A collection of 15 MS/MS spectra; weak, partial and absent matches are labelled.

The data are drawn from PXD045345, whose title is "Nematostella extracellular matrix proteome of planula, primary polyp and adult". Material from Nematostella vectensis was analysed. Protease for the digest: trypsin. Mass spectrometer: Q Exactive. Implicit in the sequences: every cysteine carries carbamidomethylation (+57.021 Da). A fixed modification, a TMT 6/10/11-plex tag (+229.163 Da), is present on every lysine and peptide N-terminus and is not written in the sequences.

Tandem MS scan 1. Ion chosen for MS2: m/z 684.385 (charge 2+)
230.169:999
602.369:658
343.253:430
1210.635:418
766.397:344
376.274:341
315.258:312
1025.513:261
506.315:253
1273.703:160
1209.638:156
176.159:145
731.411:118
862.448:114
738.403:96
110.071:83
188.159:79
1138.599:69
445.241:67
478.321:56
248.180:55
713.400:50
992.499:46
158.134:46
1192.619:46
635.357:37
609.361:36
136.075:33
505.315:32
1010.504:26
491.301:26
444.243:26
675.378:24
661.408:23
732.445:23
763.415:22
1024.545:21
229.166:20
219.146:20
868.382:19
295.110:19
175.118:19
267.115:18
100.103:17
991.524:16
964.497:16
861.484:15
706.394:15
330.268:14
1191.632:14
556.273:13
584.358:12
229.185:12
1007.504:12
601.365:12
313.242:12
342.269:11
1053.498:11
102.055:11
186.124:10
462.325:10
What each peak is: 102.055 immonium E, 136.075 immonium Y, 230.169 whole tag, 267.115 int YM-28, 295.110 int YM, 315.258 a1, 343.253 b1, 376.274 y1, 478.321 a2, 505.315 y2, 506.315 b2, 584.358 y3-18, 602.369 y3, 609.361 a3, 675.378 precursor-18(2+), 713.400 y4-18, 731.411 y4, 738.403 a4, 766.397 b4, 862.448 y5, 964.497 a6, 992.499 b6, 1007.504 y6-18, 1025.513 y6
Ranking:
- IYMEPEK | 0.95
Modifications: only the fixed ones; Backbone bonds with an ion: 6 of 6; Protein match: leucine--tRNA ligase (NEMVEDRAFT_v1g107058, A7S766); Measured neutral mass: 1366.755 Da; Stretches of unproven order: none

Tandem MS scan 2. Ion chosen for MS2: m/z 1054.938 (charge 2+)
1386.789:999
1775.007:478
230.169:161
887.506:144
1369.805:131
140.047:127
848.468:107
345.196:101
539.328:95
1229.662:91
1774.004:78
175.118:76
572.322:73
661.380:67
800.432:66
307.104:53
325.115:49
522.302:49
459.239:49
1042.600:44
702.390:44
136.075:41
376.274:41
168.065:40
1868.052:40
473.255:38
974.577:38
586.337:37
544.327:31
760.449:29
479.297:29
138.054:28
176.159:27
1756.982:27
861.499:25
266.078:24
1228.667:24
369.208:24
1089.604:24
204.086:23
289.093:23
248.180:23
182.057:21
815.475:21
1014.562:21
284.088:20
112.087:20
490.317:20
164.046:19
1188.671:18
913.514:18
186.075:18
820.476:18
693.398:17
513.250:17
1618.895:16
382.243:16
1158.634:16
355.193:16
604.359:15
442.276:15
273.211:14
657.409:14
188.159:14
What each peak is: no ion series assigned
Ranking: none found
Measured neutral mass: 2107.861 Da

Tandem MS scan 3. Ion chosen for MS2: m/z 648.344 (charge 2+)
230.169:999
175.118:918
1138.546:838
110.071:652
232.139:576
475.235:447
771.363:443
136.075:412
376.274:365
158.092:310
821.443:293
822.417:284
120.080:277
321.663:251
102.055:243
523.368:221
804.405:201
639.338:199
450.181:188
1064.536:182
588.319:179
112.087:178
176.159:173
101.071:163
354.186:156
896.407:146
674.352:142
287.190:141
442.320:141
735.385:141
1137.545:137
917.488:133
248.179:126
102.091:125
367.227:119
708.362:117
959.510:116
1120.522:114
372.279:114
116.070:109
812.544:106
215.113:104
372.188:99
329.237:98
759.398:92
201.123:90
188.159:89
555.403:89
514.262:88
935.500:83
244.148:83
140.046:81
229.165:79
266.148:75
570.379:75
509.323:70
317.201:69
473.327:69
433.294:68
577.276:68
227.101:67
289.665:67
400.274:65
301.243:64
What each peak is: no ion series assigned
Ranking: no reliable match
Measured neutral mass: 1294.673 Da

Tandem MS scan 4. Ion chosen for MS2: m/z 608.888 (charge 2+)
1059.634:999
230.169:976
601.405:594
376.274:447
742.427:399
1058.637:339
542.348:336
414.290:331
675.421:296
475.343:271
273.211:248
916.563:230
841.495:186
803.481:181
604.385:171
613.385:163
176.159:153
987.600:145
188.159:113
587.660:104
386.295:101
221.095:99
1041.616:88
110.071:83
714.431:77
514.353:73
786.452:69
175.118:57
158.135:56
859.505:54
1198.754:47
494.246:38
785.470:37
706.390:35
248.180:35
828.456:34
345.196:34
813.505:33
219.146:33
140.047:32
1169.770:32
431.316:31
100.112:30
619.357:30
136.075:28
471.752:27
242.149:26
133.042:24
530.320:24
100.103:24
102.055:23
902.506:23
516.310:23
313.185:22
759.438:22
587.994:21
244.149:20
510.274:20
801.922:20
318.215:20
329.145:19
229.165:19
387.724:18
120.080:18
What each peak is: 102.055 immonium E, 230.169 whole tag, 242.149 int LQ, 273.211 a1, 313.185 int LQA, 329.145 int QAE, 376.274 y1, 386.295 a2, 414.290 b2, 475.343 y2, 514.353 a3, 542.348 b3, 604.385 y3, 613.385 b4, 675.421 y4, 714.431 a5, 742.427 b5, 785.470 y5-18, 786.452 y5-17, 803.481 y5, 813.505 a6, 841.495 b6, 916.563 y6
Ranking:
- ALQAEVK | 0.95
Modifications: only the fixed ones; Backbone bonds with an ion: 6 of 6; Protein match: Uncharacterized protein (NEMVEDRAFT_v1g223229, A7T734); Measured neutral mass: 1215.761 Da; Stretches of unproven order: none

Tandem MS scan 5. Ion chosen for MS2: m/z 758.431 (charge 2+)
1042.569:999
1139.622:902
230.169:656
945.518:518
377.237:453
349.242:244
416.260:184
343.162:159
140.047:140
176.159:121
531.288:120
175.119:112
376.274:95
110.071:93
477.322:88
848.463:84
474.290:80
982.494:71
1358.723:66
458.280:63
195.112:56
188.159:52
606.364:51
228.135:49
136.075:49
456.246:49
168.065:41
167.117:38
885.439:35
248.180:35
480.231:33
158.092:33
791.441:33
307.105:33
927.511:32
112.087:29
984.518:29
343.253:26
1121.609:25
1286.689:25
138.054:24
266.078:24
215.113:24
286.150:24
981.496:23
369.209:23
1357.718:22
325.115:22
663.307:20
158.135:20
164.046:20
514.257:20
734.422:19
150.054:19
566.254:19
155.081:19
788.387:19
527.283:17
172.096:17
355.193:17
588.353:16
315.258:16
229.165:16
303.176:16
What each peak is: no ion series assigned
Ranking: none found
Measured neutral mass: 1514.847 Da

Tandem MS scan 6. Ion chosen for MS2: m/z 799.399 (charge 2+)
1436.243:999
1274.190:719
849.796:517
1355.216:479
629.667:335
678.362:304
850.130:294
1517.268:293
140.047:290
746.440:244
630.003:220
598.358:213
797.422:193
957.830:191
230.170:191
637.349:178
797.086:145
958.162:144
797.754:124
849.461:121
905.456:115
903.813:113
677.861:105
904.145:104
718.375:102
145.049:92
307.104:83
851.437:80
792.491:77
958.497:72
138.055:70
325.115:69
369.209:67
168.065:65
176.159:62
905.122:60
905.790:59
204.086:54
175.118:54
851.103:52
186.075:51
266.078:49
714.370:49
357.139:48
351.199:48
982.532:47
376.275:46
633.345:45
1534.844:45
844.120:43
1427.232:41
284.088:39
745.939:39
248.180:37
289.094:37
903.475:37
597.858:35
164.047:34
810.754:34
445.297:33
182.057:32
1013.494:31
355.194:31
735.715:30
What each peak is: no ion series assigned
Ranking: unknown
Measured neutral mass: 1596.783 Da

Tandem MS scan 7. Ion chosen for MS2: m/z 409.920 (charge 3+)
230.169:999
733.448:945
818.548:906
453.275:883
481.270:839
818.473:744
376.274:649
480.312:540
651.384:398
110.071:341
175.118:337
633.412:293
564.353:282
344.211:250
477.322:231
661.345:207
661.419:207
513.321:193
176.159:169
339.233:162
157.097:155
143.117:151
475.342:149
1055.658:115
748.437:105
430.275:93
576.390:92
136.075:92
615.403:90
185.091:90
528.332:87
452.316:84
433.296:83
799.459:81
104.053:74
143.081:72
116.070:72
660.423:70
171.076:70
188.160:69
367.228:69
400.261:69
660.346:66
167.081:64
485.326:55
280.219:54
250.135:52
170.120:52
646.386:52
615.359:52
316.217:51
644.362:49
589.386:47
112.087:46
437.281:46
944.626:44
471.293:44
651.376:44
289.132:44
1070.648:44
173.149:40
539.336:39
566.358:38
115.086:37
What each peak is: 110.071 immonium H, 230.169 whole tag, 339.233 a1, 367.228 b1, 376.274 y1, 452.316 a2, 477.322 y2, 480.312 b2, 564.353 y3, 646.386 b4-18, 651.384 y4, 748.437 y5
Ranking:
- HLPSSTK | 0.95
Modifications: only the fixed ones; Backbone bonds with an ion: 6 of 6; Protein match: MD-2-related lipid-recognition domain-containing protein (NEMVEDRAFT_v1g99353, A7RZX0); Measured neutral mass: 1226.738 Da; Stretches of unproven order: none

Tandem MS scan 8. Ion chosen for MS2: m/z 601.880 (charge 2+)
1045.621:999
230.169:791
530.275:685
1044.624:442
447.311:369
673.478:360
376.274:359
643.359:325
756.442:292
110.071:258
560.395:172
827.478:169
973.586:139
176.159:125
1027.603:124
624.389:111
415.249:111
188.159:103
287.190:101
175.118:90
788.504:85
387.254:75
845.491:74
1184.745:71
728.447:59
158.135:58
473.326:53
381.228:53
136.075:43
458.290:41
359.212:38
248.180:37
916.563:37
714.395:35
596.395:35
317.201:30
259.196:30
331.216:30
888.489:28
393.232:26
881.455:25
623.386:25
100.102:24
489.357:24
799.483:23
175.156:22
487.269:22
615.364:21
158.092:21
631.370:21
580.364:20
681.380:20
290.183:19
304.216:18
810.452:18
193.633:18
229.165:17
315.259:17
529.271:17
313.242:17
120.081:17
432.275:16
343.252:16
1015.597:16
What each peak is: 230.169 whole tag, 259.196 a1, 287.190 b1, 376.274 y1, 387.254 a2, 415.249 b2, 447.311 y2, 530.275 b3, 560.395 y3, 615.364 a4, 643.359 b4, 673.478 y4, 728.447 a5, 756.442 b5, 788.504 y5, 799.483 a6, 810.452 b6-17, 827.478 b6, 916.563 y6
Ranking:
- GQDLIAK | 0.90
Modifications: only the fixed ones; Backbone bonds with an ion: 6 of 6; Measured neutral mass: 1201.745 Da; Stretches of unproven order: none

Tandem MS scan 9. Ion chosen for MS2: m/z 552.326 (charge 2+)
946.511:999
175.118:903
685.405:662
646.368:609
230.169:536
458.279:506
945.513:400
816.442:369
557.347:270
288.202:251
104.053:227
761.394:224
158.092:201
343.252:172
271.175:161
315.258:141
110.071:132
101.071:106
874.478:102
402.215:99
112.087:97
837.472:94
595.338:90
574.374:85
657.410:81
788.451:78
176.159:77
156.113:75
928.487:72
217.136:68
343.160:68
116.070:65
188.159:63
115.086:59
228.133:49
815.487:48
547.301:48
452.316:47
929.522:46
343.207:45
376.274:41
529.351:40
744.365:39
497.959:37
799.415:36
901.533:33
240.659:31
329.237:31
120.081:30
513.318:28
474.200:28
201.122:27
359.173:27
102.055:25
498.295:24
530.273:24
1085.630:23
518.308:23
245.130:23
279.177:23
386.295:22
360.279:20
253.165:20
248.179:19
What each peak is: 101.071 immonium Q, 104.053 immonium M, 112.087 immonium R-17, 158.092 y1-17, 175.118 y1, 217.136 int ML-28, 228.133 int VQ, 230.169 whole tag, 245.130 int ML, 271.175 y2-17, 288.202 y2, 315.258 a1, 343.160 int DVQ, 343.252 b1, 359.173 int VQM, 402.215 y3-17, 458.279 b2, 474.200 int DVQM, 529.351 a3, 530.273 y4-17, 547.301 y4, 557.347 b3, 646.368 y5, 657.410 a4, 685.405 b4, 744.365 y6-17, 761.394 y6, 788.451 a5, 799.415 b5-17, 816.442 b5, 901.533 a6, 929.522 b6
Ranking:
- IDVQMLR | 0.90
Modifications: only the fixed ones; Backbone bonds with an ion: 6 of 6; Protein match: BBSome complex member BBS1 (NEMVEDRAFT_v1g186039, A7S5W5); Measured neutral mass: 1102.637 Da; Stretches of unproven order: none

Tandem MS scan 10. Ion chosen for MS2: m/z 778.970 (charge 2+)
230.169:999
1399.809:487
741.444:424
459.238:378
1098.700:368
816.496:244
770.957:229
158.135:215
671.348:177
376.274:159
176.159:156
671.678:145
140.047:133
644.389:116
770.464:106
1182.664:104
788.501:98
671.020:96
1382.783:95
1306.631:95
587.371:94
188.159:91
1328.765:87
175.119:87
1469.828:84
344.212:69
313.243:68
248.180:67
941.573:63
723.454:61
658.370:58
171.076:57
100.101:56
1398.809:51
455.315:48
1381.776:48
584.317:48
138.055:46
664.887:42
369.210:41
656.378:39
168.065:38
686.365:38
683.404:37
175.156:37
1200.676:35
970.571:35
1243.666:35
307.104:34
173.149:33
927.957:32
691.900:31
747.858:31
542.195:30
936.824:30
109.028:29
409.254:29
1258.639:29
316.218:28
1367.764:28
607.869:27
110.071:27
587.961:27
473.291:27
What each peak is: 230.169 whole tag, 316.218 a1, 344.212 b1, 376.274 y1, 459.238 b2, 473.291 y2-17, 587.371 y3, 644.389 y4, 741.444 y5, 770.464 precursor-17(2+), 788.501 a3, 816.496 b3, 970.571 b5, 1098.700 y6
Ranking:
- NDKPGPNK | 0.85
Modifications: only the fixed ones; Backbone bonds with an ion: 6 of 7; Measured neutral mass: 1555.925 Da; Stretches of unproven order: P6-N7

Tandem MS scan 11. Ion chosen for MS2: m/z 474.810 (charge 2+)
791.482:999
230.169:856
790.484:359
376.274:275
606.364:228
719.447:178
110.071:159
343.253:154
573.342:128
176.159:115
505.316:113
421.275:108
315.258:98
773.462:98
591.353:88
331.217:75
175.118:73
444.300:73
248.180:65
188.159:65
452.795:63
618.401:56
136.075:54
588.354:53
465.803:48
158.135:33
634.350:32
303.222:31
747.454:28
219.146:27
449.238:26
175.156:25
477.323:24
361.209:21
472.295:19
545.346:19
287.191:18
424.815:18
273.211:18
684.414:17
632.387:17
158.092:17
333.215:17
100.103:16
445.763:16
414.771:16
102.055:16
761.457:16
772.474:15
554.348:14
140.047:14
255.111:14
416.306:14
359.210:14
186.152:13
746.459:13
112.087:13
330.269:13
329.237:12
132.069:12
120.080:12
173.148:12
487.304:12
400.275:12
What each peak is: no ion series assigned
Ranking: none found
Measured neutral mass: 947.605 Da

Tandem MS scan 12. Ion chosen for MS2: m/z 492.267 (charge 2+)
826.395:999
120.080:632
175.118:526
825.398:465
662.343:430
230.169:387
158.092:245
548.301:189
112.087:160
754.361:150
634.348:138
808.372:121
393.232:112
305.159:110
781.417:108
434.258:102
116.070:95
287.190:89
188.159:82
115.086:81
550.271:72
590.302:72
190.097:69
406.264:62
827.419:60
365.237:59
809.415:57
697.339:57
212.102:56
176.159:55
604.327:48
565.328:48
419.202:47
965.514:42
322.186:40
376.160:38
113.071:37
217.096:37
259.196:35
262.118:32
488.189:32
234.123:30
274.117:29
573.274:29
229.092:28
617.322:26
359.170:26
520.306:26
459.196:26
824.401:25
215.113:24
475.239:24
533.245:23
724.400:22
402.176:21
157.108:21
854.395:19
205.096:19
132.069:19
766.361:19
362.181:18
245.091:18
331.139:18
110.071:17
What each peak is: 112.087 immonium R-17, 120.080 immonium F, 157.108 y1-18, 158.092 y1-17, 175.118 y1, 229.092 int GGN, 230.169 whole tag, 259.196 a1, 262.118 int FGG, 287.190 b1, 305.159 y2-17, 322.186 y2, 376.160 int FGGN, 406.264 a2, 419.202 y3-17, 434.258 b2, 475.239 y4-18, 520.306 a4, 533.245 y5-17, 548.301 b4, 550.271 y5, 634.348 a5, 662.343 b5, 697.339 y6, 781.417 a6, 809.415 b6
Ranking:
- GFGGNFR | 0.60
Measured neutral mass: 982.519 Da

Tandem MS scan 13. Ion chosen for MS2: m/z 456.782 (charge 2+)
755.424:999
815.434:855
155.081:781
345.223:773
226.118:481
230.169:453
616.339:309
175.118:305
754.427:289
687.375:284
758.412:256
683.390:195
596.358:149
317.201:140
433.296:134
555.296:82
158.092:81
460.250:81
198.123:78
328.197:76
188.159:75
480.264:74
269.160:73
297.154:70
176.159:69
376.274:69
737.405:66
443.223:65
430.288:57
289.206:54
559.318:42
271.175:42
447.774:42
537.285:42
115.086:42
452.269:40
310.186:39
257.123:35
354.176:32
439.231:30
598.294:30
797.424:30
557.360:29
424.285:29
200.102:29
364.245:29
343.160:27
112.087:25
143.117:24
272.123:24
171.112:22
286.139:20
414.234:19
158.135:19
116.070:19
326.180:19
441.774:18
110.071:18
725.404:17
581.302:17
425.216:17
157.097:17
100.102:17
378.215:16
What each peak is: no ion series assigned
Ranking: not identified
Measured neutral mass: 911.549 Da

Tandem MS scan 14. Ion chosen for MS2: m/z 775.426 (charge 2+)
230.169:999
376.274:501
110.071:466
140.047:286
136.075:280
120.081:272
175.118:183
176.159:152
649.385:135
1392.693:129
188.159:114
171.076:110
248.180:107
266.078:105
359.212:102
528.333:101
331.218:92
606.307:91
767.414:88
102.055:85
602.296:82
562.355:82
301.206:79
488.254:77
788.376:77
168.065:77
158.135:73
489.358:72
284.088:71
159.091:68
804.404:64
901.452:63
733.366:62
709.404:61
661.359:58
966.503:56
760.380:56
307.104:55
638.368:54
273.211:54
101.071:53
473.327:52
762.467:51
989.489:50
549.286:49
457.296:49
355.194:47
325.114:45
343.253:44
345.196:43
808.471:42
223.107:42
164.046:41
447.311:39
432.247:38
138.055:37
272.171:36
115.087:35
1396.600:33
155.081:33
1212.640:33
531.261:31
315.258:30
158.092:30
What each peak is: 102.055 immonium E, 159.091 immonium W, 230.169 whole tag, 331.218 a1, 359.212 b1, 376.274 y1, 488.254 b2, 562.355 y2, 602.296 b3, 649.385 y3, 760.380 a4, 762.467 y4, 788.376 b4, 901.452 b5
Ranking:
- EENWISWK | 0.90
Modifications: only the fixed ones; Backbone bonds with an ion: 7 of 7; Protein match: THO complex subunit 1 (NEMVEDRAFT_v1g219410, A7SY90); Measured neutral mass: 1548.837 Da; Stretches of unproven order: none

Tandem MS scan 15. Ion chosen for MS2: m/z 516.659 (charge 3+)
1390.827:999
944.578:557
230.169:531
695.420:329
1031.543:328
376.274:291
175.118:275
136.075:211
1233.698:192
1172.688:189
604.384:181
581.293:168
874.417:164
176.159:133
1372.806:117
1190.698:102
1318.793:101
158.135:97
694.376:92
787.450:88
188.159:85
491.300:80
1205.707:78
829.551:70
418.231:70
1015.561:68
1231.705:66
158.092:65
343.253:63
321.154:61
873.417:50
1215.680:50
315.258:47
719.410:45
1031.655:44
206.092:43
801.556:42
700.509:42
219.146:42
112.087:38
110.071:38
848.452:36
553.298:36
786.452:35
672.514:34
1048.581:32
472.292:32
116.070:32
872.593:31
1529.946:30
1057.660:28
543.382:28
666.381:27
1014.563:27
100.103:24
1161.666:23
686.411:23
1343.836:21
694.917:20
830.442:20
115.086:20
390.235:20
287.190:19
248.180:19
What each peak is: 230.169 whole tag, 315.258 a1, 343.253 b1, 376.274 y1, 491.300 y2, 604.384 y3, 672.514 a2, 700.509 b2, 719.410 y4, 801.556 a3, 829.551 b3, 830.442 y5-18, 848.452 y5, 944.578 b4, 1057.660 b5, 1172.688 b6, 1205.707 y6
Ranking:
- LKEDIDK | 0.95
Modifications: only the fixed ones; Backbone bonds with an ion: 6 of 6; Protein match: C-1-tetrahydrofolate synthase, cytoplasmic (NEMVEDRAFT_v1g158170, A7RG51); Measured neutral mass: 1546.955 Da; Stretches of unproven order: none